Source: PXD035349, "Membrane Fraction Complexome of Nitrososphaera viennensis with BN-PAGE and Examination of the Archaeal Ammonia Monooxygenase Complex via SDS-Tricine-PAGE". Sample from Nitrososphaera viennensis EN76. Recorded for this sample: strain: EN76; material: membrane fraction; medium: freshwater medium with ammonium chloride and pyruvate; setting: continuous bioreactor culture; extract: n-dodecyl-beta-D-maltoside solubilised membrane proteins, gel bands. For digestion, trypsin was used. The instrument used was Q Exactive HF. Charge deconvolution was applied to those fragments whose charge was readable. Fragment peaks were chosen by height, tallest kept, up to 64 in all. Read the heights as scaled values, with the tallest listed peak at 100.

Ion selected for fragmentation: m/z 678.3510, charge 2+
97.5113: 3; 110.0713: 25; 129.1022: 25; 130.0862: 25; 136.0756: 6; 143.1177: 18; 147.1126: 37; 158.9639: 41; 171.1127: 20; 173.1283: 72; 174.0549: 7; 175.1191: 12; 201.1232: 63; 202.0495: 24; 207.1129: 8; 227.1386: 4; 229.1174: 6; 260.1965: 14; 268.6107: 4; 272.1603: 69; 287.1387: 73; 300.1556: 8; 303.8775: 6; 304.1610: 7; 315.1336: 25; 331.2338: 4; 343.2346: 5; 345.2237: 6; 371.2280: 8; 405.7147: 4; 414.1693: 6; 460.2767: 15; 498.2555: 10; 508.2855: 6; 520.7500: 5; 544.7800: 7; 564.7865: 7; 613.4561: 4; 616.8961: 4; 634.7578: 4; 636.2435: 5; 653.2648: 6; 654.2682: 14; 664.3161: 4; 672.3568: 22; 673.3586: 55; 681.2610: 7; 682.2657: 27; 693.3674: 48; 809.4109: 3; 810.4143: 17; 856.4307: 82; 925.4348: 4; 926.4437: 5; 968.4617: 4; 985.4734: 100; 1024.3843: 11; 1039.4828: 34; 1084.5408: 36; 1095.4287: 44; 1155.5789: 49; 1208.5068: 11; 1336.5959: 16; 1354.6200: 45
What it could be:
  SIAVEYGQYGIR - high, 99%
Modifications: none; Elemental formula: C61H94N16O19; Error: -0.5 ppm; Matched intensity: 46%; Bonds covered: 8 of 11; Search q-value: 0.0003; Source protein: 3-oxoacyl-(Acyl-carrier-protein) reductase (fabG, A0A060HK75); Taxon: Nitrososphaera viennensis; Measured neutral mass: 1354.687 Da; Residues whose order the peaks leave open: S1-I2, G7-Q8, G10-I11
Annotated peaks: 136.0756 Y immonium, 143.1177 int(AV-CO), 171.1127 int(AV), 173.1283 a2, 175.1191 y1, 201.1232 b2, 229.1174 int(VE), 272.1603 b3, 300.1556 int(AVE), 343.2346 a4, 345.2237 y3, 371.2280 b4, 508.2855 y4, 693.3674 y6, 856.4307 y7, 985.4734 y8, 1084.5408 y9, 1155.5789 y10